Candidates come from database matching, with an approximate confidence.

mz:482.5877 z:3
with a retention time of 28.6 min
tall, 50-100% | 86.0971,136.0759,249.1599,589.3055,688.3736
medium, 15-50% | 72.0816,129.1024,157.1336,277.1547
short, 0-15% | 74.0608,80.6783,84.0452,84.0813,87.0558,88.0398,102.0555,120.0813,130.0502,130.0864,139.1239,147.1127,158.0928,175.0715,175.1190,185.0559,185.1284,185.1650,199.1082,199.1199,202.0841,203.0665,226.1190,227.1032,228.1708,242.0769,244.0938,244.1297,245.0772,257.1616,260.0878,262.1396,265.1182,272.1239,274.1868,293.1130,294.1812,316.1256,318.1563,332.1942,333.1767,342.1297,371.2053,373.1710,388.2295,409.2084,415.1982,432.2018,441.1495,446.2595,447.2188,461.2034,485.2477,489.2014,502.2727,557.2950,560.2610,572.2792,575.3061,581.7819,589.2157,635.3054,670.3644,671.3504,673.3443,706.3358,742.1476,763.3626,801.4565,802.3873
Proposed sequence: ALVKDETNEIADK [99%]
PTMs: none
Monoisotopic mass: 1444.7409 Da
Precursor mass error: +0.2 ppm
Residues the ladder does not order: A1-L2, K4-N8
Fragment matches: 72.0816 imm V | 74.0608 y1++ | 84.0452 imm E-H2O | 84.0813 imm K-NH3 | 86.0971 imm L/I | 87.0558 imm N | 88.0398 imm D | 102.0555 imm E | 129.1024 y1-H2O+ | 130.0864 y1-NH3+ | 147.1127 y1+ | 157.1336 a2+ | 185.1284 b2+ | 244.1297 y2-H2O+ | 262.1396 y2+ | 333.1767 y3+ | 373.1710 int(KDE) | 446.2595 y4+ | 557.2950 b10++ | 575.3061 y5+ | 581.7819 y10++
Probable second peptide in the scan: YLVSNNVR (2+, m/z 482.76): 175.1190 y1+ | 274.1868 y2+ | 277.1547 b2+ | 388.2295 y3+ | 502.2727 y4+ | 589.3055 y5+ | 688.3736 y6+ | 801.4565 y7+

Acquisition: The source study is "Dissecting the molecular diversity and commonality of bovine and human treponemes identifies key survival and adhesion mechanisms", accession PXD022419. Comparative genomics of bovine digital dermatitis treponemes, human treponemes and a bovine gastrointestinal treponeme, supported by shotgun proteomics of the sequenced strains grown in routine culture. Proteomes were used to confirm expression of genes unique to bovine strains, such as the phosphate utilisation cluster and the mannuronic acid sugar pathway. The proteins were cleaved with trypsin. Instrument for these spectra: Q Exactive.